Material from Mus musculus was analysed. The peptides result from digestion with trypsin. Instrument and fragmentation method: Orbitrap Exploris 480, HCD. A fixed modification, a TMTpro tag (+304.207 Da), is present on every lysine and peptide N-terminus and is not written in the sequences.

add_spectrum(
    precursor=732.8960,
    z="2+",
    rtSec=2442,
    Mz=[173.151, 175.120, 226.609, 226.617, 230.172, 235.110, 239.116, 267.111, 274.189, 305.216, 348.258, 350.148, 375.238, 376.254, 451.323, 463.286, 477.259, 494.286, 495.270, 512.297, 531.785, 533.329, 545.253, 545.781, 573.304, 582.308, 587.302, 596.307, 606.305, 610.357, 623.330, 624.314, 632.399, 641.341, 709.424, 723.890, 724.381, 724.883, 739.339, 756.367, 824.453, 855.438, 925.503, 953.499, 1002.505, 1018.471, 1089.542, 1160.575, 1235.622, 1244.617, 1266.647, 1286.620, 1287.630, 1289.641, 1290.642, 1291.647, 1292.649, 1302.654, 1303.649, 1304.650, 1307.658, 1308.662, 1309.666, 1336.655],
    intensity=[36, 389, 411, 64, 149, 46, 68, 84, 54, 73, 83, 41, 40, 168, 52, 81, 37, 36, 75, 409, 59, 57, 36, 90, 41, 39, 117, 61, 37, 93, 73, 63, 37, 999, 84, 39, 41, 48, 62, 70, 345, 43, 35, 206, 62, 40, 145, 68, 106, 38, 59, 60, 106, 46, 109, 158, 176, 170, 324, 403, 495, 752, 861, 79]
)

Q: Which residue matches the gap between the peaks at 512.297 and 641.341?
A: Observed difference: 129.044. Matching residue: glutamate (E). Residue mass: 129.043.

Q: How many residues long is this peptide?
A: 10 amino acid residues.

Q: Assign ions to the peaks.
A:
175.12 → y_1 +R
274.19 → y_2 +V
375.24 → y_3 +T
512.30 → y_4 +H
641.34 → y_5 +E
756.37 → y_6 +D
855.44 → y_7 +V
1002.51 → y_8 +F
1089.54 → y_9 +S
376.25 → b_1 +A
463.29 → b_2 +S
610.36 → b_3 +F
709.42 → b_4 +V
824.45 → b_5 +D
953.50 → b_6 +E
545.78 → b_7(2+) +H
596.31 → b_8(2+) +T
494.29 → y_4-H2O
495.27 → y_4-NH3
623.33 → y_5-H2O
624.31 → y_5-NH3
739.34 → y_6-NH3
587.30 → b_8-H2O(2+)
348.26 → a_1
925.50 → a_6
723.89 → precursor-H2O(2+)
724.38 → precursor-NH3(2+)
235.11 → int. SF
239.12 → int. HT
267.11 → int. EH
305.22 → cleaved tag
724.88 → precursor-NH3(2+) 13C

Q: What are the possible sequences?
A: ASFVDEHTVR
Confidence: high

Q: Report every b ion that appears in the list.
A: b1, b2, b3, b4, b5, b6, b7 and b8.

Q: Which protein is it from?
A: Thioredoxin reductase 2, mitochondrial (Txnrd2, Q9JLT4), residues 159 to 168.